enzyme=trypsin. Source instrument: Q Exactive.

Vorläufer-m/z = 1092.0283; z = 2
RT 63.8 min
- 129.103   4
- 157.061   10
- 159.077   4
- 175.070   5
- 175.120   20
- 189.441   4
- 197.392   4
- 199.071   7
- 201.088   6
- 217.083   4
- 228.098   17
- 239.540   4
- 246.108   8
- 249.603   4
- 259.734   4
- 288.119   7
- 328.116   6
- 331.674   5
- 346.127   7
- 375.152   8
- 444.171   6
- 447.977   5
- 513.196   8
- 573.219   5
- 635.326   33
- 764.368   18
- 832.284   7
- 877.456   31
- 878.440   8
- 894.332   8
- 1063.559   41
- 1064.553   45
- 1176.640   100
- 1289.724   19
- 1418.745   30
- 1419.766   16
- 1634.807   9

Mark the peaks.
157.061 = b2-H2O; 159.077 = internal SA; 175.070 = b2; 175.120 = y1; 199.071 = internal ES-H2O; 201.088 = internal AE; 217.083 = internal ES; 228.098 = b3-H2O; 246.108 = b3; 288.119 = internal SAE; 328.116 = internal SEE-H2O; 346.127 = internal SEE; 375.152 = b4; 444.171 = b5-H2O; 635.326 = y5; 764.368 = y6; 877.456 = y7; 894.332 = b9; 1063.559 = y9; 1064.553 = y9 M+1; 1176.640 = y10; 1289.724 = y11; 1418.745 = y12

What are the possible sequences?
SSAESSSEEILSVIEAC(cam)TKR, 99%

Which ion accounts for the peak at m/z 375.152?
m/z 375.152 is labelled b4, which refers to the first 4 residues (SSAE), charge 1+.

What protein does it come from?
Cytosol non-specific dipeptidase (FUT82_00095, A0AAE6IR28, Treponema phagedenis), residues 362 to 381; number of other genes with the same peptide: 1.

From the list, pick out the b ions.
b2, b3, b4 and b9.